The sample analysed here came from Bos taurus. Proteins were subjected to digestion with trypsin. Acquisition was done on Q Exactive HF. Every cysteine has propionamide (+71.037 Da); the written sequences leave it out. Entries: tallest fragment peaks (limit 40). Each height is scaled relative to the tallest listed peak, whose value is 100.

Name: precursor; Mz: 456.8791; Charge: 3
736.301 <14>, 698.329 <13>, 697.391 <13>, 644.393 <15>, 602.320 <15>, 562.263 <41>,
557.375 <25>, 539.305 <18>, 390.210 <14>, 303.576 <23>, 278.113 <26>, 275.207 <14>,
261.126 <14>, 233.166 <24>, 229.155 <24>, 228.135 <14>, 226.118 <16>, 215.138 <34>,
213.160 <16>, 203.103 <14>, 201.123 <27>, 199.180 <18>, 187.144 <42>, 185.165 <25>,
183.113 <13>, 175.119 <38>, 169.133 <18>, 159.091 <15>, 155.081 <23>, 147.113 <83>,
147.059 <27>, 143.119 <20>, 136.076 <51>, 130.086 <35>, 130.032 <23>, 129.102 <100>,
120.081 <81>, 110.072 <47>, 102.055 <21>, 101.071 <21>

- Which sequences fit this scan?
  NYELLCGDNTR - 0.99

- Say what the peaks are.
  {"immonium E": 102.055, "immonium Y": 136.076, "y1+": 175.119, "b2+": 278.113, "y3+": 390.210, "y5+": 562.263, "y6+": 736.301}

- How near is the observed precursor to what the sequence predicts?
  Calc. m/z 456.8786, error +1.1 ppm.